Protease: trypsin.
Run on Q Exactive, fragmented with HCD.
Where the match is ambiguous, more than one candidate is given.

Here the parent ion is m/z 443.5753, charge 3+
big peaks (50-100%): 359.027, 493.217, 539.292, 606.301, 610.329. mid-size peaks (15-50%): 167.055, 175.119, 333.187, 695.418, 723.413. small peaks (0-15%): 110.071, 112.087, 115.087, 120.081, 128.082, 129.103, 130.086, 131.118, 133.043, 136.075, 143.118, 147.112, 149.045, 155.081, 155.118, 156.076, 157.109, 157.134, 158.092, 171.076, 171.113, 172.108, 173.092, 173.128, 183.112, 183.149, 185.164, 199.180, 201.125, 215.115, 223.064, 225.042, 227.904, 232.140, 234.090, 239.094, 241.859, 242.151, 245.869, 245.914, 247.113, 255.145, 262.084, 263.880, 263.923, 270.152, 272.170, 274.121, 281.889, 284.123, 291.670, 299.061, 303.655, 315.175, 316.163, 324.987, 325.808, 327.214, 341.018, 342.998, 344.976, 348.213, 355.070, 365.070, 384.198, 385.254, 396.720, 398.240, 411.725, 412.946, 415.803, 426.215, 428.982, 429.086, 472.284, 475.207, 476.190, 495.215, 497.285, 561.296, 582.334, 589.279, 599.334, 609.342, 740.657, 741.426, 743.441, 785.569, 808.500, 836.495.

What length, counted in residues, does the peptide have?
Peptide length = 12 residues.

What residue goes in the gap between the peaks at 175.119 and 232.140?
Subtraction gives 57.021, which matches the residue mass of glycine (G) (57.021).

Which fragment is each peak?
175.12 -> y1, 232.14 -> y2, 333.19 -> y3, 493.22 -> y4, 247.11 -> y4^2+, 606.30 -> y5, 303.66 -> y5^2+, 171.11 -> b2, 327.21 -> b3, 539.29 -> b5, 270.15 -> b5^2+, 610.33 -> b6, 723.41 -> b7, 836.50 -> b8, 157.11 -> y1-H2O, 158.09 -> y1-NH3, 215.12 -> y2-NH3, 315.18 -> y3-H2O, 316.16 -> y3-NH3, 475.21 -> y4-H2O, 476.19 -> y4-NH3, 589.28 -> y5-NH3, 143.12 -> a2, 582.33 -> a6, 695.42 -> a7, 808.50 -> a8, 234.09 -> internal C[+57.0215]T-CO, 262.08 -> internal C[+57.0215]T, 274.12 -> internal IC[+57.0215], 284.12 -> internal PDA, 112.09 -> immonium R-NH3, 133.04 -> immonium C(cam)

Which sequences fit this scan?
AVRPDAIIC[+57.0215]TGR (99%)

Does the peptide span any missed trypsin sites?
Zero.